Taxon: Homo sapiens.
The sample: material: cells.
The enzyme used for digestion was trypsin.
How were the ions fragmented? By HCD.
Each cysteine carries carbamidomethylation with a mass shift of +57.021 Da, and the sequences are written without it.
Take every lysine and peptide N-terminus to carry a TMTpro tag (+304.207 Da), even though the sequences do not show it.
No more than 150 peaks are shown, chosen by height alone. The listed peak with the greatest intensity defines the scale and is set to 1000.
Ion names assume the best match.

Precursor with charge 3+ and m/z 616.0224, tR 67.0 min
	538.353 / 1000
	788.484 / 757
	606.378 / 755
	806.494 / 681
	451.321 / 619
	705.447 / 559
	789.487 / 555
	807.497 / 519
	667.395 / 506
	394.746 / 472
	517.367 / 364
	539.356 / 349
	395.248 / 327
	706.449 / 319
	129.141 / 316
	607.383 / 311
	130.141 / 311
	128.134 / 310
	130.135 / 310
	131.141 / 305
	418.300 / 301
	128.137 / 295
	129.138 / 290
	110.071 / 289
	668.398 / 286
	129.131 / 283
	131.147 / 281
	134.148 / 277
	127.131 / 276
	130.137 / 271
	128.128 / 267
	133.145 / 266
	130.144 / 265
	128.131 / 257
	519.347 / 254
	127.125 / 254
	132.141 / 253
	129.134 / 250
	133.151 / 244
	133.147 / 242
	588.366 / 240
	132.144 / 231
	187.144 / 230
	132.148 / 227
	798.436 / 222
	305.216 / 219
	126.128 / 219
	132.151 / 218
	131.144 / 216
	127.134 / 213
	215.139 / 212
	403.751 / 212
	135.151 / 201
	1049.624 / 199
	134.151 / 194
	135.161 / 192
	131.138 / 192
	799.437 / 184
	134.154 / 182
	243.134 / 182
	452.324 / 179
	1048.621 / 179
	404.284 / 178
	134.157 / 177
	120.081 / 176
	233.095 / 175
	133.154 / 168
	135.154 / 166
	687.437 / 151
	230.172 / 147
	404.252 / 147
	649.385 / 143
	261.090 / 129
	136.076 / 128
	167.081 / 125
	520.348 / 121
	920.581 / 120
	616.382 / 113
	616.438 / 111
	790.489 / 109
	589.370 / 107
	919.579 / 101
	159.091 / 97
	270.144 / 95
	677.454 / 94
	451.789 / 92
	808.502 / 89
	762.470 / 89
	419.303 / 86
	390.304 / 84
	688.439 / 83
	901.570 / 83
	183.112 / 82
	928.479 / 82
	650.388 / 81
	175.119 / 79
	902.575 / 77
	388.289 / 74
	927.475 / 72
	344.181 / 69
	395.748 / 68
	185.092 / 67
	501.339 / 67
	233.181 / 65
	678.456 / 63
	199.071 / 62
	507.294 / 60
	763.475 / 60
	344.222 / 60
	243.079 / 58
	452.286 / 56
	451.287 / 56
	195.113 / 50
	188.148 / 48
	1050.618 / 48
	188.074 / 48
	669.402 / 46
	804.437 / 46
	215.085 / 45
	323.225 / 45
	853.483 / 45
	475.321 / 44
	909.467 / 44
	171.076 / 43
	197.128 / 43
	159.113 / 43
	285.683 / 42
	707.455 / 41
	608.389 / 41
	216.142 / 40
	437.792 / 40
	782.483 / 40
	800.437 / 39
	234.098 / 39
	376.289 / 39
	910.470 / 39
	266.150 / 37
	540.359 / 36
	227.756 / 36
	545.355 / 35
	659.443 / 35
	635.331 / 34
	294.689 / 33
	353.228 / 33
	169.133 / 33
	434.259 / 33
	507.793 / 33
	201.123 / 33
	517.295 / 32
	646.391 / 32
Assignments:
  538.353 y2
  788.484 b5-H2O
  606.378 b3
  806.494 b5
  451.321 y1
  705.447 b4
  789.487 b5-H2O+i
  807.497 b5+i
  667.395 y3
  539.356 y2+i
  706.449 b4+i
  129.141 reporter
  607.383 b3+i
  130.141 reporter
  128.134 reporter
  130.135 reporter
  131.141 reporter
  418.300 b1
  128.137 reporter
  129.138 reporter
  668.398 y3+i
  129.131 reporter
  131.147 reporter
  134.148 reporter
  127.131 reporter
  130.137 reporter
  128.128 reporter
  133.145 reporter
  130.144 reporter
  128.131 reporter
  519.347 b2
  127.125 reporter
  132.141 reporter
  129.134 reporter
  133.151 reporter
  133.147 reporter
  588.366 b3-H2O
  132.144 reporter
  187.144 int(TL-CO)
  132.148 reporter
  798.436 y4
  305.216 intact tag
  126.128 reporter
  132.151 reporter
  131.144 reporter
  127.134 reporter
  215.139 int(TL)
  135.151 reporter
  1049.624 b7+i
  134.151 reporter
  135.161 reporter
  131.138 reporter
  799.437 y4+i
  134.154 reporter
  243.134 int(LE)
  452.324 y1+i
  1048.621 b7
  134.157 reporter
  233.095 int(EM-CO)
  133.154 reporter
  135.154 reporter
  687.437 b4-H2O
  649.385 y3-H2O
  261.090 int(EM)
  520.348 b2+i
  790.489 b5-H2O+2i
  589.370 b3-H2O+i
  919.579 b6
  677.454 a4
  808.502 b5+2i
  419.303 b1+i
  390.304 a1
  688.439 b4-H2O+i
  901.570 b6-H2O
  183.112 int(VT-H2O)
  928.479 y5+i
  650.388 y3-H2O+i
  902.575 b6-H2O+i
  927.475 y5
  344.181 int(TLE)
  501.339 b2-H2O
  678.456 a4+i
  243.079 int(EM-H2O)
  188.148 int(TL-CO)+i
  1050.618 b7+2i
  669.402 y3+2i
  909.467 y5-H2O
  197.128 int(TL-H2O)
  707.455 b4+2i
  608.389 b3+2i
  216.142 int(TL)+i
  800.437 y4+2i
  234.098 int(EM-CO)+i
  910.470 y5-H2O+i
  540.359 y2+2i
  201.123 int(VT)
Putative IDs:
1) LTSVTLEMESK - very strong, 99%
Error: +2.1 ppm
Share of listed intensity explained: 81%
Cleavages seen: 10 of 10
Source protein: Centromere protein F (CENPF, P49454)
Position in protein: 1613-1623
Species: Homo sapiens
Residues the ladder does not order: none